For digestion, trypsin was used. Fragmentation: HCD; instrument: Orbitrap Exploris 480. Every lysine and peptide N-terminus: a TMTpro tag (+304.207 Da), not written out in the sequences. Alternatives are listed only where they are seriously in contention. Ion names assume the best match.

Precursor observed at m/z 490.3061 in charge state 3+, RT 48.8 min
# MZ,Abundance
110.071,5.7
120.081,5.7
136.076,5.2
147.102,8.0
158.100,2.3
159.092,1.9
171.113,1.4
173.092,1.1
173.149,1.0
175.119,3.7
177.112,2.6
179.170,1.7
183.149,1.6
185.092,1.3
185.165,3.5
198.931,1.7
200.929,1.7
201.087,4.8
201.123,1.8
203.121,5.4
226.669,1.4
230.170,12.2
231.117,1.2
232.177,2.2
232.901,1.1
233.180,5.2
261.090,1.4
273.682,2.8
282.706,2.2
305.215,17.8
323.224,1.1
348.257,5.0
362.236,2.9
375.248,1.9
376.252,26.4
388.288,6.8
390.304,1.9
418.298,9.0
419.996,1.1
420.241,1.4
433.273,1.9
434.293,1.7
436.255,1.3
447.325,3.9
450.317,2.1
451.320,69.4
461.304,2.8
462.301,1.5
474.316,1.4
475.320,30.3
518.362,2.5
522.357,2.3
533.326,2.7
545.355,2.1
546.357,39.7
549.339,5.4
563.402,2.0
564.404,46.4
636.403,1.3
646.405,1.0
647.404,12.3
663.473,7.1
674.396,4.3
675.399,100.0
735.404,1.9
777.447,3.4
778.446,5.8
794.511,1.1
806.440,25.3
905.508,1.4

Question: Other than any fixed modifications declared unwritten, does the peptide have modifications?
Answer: Nope.

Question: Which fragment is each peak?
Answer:
451.320	y1 +K
564.404	y2 +L
282.706	y2++
663.473	y3 +V
794.511	y4 +M
376.252	b1 +A
475.320	b2 +V
546.357	b3 +A
675.399	b4 +E
806.440	b5 +M
905.508	b6 +V
434.293	y1-NH3
348.257	a1
447.325	a2
518.362	a3
647.404	a4
778.446	a5
171.113	VA internal
173.092	AE-CO internal
201.087	AE internal
203.121	MV-CO internal
231.117	MV internal
261.090	EM internal
305.215	intact tag

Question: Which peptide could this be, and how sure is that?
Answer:
* AVAEMVLK - near certain, 99%

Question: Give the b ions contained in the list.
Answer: b1, b2, b3, b4, b5 and b6.

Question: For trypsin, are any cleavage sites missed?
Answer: There are none.

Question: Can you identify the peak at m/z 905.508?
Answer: What appears at m/z 905.508 is b6, namely the first 6 residues (AVAEMV), charge 1+.